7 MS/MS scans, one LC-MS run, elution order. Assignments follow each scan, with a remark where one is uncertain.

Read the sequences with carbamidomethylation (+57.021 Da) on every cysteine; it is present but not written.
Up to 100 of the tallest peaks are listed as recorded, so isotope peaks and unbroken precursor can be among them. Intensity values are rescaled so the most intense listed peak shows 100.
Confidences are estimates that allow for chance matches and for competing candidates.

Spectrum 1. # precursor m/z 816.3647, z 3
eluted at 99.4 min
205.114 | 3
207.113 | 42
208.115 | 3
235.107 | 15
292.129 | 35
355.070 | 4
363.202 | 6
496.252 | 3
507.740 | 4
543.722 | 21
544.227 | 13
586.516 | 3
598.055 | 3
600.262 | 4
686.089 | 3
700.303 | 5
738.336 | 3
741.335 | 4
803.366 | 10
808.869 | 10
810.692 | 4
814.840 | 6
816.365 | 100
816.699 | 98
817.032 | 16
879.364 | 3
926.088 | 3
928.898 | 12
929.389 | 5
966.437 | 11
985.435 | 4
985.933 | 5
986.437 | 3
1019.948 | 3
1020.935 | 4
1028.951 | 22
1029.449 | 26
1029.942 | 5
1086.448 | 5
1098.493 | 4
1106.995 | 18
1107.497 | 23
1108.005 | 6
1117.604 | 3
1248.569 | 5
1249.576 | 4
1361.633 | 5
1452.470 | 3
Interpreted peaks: 207.113 is a2; 208.115 is a2 13C; 235.107 is b2; 292.129 is b3; 496.252 is y4; 738.336 is y21^3+; 803.366 is y7; 810.692 is parent-17^3+; 816.365 is parent^3+; 816.699 is parent^3+ 13C; 817.032 is parent^3+ 13C2; 879.364 is y16^2+; 928.898 is y17^2+; 966.437 is y8; 985.435 is y18^2+; 985.933 is y18^2+ 13C; 986.437 is y18^2+ 13C2; 1019.948 is y19-18^2+; 1028.951 is y19^2+; 1029.449 is y19^2+ 13C; 1029.942 is y19^2+ 13C2; 1086.448 is b11; 1098.493 is y21-17^2+; 1106.995 is y21^2+; 1107.497 is y21^2+ 13C; 1108.005 is y21^2+ 13C2; 1248.569 is y11; 1249.576 is y11 13C; 1361.633 is y12
ID: SFGVSIVEGGDIGPQYSGYFSSR with a calcium ion in place of two protons (+37.947 Da) (unlocalised)
Reliability: 0.90

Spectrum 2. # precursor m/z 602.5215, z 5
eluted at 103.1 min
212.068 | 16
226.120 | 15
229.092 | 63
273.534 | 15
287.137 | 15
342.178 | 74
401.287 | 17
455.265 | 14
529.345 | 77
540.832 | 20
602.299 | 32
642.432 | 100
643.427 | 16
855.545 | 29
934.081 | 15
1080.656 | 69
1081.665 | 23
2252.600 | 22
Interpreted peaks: 212.068 is b2-17; 226.120 is int QP; 229.092 is b2; 287.137 is int SQA; 342.178 is b3; 401.287 is y3; 455.265 is b4; 529.345 is y4; 540.832 is y9^2+; 642.432 is y5; 855.545 is y7; 1080.656 is y9; 1081.665 is y9 13C
ID: NNILSQASQAM[+15.9949]LAQANQQPQNVLQLLR via the M+1 peak
Reliability: 0.90
Residues whose order the peaks leave open: S5-Q18, P19-Q20, N21-V22, L25-R27

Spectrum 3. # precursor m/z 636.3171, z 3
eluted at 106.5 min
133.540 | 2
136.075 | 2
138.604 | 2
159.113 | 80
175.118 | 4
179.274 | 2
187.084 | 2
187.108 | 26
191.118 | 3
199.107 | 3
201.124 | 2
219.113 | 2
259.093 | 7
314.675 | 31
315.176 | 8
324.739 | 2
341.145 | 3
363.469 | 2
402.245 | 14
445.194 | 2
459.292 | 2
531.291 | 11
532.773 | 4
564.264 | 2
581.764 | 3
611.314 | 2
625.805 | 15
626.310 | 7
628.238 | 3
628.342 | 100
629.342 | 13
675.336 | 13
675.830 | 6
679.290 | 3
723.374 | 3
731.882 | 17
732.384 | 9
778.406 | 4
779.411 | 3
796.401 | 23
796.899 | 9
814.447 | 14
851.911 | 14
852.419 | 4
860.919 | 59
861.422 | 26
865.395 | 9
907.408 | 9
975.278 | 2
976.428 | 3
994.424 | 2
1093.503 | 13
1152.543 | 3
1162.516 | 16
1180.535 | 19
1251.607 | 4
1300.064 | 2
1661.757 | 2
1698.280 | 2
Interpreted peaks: 159.113 is a2; 175.118 is y1; 187.108 is b2; 259.093 is int EE; 314.675 is y5^2+; 315.176 is y5^2+ 13C; 341.145 is int PEN; 402.245 is y3; 445.194 is b4; 531.291 is y4; 532.773 is y9^2+; 611.314 is y5-17; 625.805 is y11^2+; 626.310 is y11^2+ 13C; 628.342 is y5; 629.342 is y5 13C; 675.336 is y12^2+; 723.374 is y13-17^2+; 731.882 is y13^2+; 732.384 is y13^2+ 13C; 796.401 is y14^2+; 796.899 is y14^2+ 13C; 814.447 is y7; 851.911 is y15-18^2+; 852.419 is y15-18^2+ 13C; 860.919 is y15^2+; 861.422 is y15^2+ 13C; 1093.503 is b10; 1152.543 is a11; 1162.516 is b11-18; 1180.535 is b11
ID: SVEELVADLDSVPENIR + a sodium ion in place of a proton (+21.982 Da) (site open)
Reliability: 0.90

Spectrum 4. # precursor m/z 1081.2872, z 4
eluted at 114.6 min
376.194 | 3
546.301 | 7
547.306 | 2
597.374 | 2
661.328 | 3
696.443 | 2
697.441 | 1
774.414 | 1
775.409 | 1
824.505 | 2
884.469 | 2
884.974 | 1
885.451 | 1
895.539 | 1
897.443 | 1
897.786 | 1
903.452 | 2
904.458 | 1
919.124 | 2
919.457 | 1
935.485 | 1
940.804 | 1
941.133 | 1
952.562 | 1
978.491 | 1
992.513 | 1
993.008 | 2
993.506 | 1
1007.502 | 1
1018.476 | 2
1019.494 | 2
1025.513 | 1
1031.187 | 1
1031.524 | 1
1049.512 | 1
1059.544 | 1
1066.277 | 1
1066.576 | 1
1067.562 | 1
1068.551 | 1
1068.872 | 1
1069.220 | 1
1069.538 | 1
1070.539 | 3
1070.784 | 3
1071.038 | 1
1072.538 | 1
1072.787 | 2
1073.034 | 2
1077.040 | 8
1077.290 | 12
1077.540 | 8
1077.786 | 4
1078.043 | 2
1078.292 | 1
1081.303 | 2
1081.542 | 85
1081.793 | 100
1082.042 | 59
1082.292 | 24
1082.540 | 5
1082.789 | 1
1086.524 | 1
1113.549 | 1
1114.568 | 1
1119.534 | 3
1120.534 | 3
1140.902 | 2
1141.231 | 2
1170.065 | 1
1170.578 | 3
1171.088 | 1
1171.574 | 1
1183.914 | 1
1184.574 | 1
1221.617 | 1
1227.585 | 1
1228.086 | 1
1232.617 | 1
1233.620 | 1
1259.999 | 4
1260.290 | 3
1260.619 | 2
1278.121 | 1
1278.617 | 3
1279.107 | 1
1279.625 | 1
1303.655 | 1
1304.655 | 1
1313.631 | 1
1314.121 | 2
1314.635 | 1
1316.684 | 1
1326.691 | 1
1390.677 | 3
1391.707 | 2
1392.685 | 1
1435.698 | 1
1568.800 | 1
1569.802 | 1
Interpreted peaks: 376.194 is y3; 546.301 is y5; 547.306 is y5 13C; 597.374 is b5; 661.328 is y6; 696.443 is b6; 697.441 is b6 13C; 774.414 is y7; 824.505 is b7; 884.469 is b17^2+; 884.974 is b17^2+ 13C; 885.451 is y8-18; 895.539 is b8; 897.443 is b25^3+; 897.786 is b25^3+ 13C; 903.452 is y8; 904.458 is y8 13C; 952.562 is b9; 992.513 is b19^2+; 993.008 is b19^2+ 13C; 993.506 is b19^2+ 13C2; 1018.476 is y9; 1049.512 is y19^2+; 1068.551 is b30^3+; 1077.040 is parent-17^4+; 1077.290 is parent-17^4+ 13C; 1077.540 is parent-17^4+ 13C2; 1077.786 is parent-17^4+ 13C3; 1113.549 is y20^2+; 1119.534 is y10; 1120.534 is y10 13C; 1170.065 is y21^2+; 1227.585 is y22^2+; 1228.086 is y22^2+ 13C; 1232.617 is y11; 1233.620 is y11 13C; 1278.121 is y23^2+; 1278.617 is b36^3+; 1303.655 is y12; 1304.655 is y12 13C; 1313.631 is y24^2+; 1314.121 is y24^2+ 13C; 1390.677 is y13; 1568.800 is b15; 1569.802 is b15 13C
ID: VRELVVQAGNTGTQDKATDLQSIQDEISALTDEIDGISNR plus a sodium ion in place of a proton (+21.982 Da), site not determined
Reliability: 0.90

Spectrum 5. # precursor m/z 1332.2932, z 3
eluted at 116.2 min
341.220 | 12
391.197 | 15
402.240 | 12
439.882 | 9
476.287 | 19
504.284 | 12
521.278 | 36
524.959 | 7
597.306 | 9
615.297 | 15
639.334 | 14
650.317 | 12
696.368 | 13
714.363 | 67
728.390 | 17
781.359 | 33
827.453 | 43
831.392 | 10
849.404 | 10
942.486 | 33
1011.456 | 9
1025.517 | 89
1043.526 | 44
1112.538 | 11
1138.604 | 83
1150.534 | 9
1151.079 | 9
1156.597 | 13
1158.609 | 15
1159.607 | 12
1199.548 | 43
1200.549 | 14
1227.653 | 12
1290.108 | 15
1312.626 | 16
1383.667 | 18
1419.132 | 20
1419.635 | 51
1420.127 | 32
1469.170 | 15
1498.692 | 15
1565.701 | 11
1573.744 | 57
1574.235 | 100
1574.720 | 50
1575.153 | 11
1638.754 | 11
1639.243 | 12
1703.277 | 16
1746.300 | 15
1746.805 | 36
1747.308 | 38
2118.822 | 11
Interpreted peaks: 341.220 is b4; 476.287 is a5; 504.284 is b5; 521.278 is y5; 650.317 is y6; 781.359 is y7; 831.392 is b8-18; 849.404 is b8; 1011.456 is y9; 1150.534 is y22^2+; 1158.609 is b11; 1159.607 is b11 13C; 1199.548 is y11; 1200.549 is y11 13C; 1312.626 is y12; 1383.667 is y13; 1419.132 is y27^2+; 1419.635 is y27^2+ 13C; 1420.127 is y27^2+ 13C2; 1498.692 is y14; 1573.744 is y30^2+; 1574.235 is y30^2+ 13C; 1746.300 is y33^2+; 1746.805 is y33^2+ 13C; 1747.308 is y33^2+ 13C2
ID: GILGYSEEPLVSGDYN[+0.9840]GNKNSSTIDALSTMVMEGSMVK
Reliability: 0.65
Other contenders: GILGYSEEPLVSGDYNGNKN[+0.9840]SSTIDALSTMVMEGSMVK 0.10; GILGYSEEPLVSGDYNGN[+0.9840]KNSSTIDALSTMVMEGSMVK 0.05

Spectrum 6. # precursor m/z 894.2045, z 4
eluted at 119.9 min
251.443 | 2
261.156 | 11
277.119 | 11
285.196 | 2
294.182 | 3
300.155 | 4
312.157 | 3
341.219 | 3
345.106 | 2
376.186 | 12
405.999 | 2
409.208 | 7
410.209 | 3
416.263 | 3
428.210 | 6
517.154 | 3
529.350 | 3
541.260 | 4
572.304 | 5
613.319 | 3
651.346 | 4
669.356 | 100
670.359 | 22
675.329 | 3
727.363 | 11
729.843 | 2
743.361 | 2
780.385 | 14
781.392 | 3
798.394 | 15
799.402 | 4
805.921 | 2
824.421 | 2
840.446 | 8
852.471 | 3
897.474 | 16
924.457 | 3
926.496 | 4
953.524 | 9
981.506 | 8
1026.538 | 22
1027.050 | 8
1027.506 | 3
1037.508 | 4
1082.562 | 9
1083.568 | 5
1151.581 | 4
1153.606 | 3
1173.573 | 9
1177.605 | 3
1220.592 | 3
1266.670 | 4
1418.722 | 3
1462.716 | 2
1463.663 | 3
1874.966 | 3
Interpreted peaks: 261.156 is y2; 277.119 is int FE; 294.182 is int PPV; 300.155 is int ALD; 312.157 is int PVD; 341.219 is b4; 376.186 is y3; 409.208 is int PPVD; 410.209 is int PPVD 13C; 572.304 is y5; 651.346 is y6-18; 669.356 is y6; 670.359 is y6 13C; 727.363 is b8; 780.385 is y7-18; 781.392 is y7-18 13C; 798.394 is y7; 799.402 is y7 13C; 840.446 is b9; 897.474 is y8; 926.496 is y18-18^2+; 953.524 is b10; 1037.508 is b22^2+; 1082.562 is b11; 1083.568 is b11 13C; 1151.581 is b24^2+; 1153.606 is b12; 1173.573 is y10; 1266.670 is b13; 1874.966 is b19
ID: GGIIDEAALLEALEN[+0.9840]GHVAGAALDVFEVEPPVDNK
Reliability: 0.85
Residues whose order the peaks leave open: G1-I4, D5-A8, E14-A19, G20-A22, L23-D24, F26-E27, P31-V32, N34-K35

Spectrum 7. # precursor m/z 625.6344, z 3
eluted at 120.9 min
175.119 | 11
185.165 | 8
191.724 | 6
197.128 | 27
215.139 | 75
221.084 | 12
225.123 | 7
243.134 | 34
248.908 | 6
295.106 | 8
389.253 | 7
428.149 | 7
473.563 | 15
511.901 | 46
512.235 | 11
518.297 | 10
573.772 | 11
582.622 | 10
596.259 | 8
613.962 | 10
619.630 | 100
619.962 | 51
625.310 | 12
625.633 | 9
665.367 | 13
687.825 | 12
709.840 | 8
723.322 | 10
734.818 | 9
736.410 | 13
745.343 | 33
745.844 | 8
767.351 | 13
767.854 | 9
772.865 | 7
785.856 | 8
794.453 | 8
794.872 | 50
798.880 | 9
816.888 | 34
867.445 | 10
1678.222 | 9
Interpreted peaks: 175.119 is y1; 215.139 is a2; 225.123 is b2-18; 243.134 is b2; 389.253 is y3; 518.297 is y4; 582.622 is y15^3+; 619.630 is parent-18^3+; 619.962 is parent-18^3+ 13C; 625.633 is parent^3+; 665.367 is y5; 709.840 is y12^2+; 736.410 is y6; 767.351 is y13^2+; 767.854 is y13^2+ 13C; 816.888 is y14^2+; 867.445 is y7
ID: ELVDEVATLMAFEITR and a calcium ion in place of two protons (+37.947 Da), position not fixed by the fragments
Reliability: 0.90

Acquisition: Species listed for the study: Escherichia coli and Bacillus subtilis subsp. subtilis 6051-HGW. Benchmark for protein-based stable isotope probing: Escherichia coli and Bacillus subtilis pure cultures were grown to saturation labeling with glucose in which 0 to 10% was replaced by single-carbon labeled 13C2 glucose (eight levels, triplicate cultures). Proteomes were measured to test algorithms estimating 13C content of peptides. Recorded for this sample: strain: ATCC 6051; material: cells; medium: Bacillus minimal medium with glucose; treatment: glucose-2-13C labeling; dose: 0% 13C2 glucose (natural abundance). The peptides come from proteins digested with trypsin. These are HCD spectra acquired on Q Exactive Plus.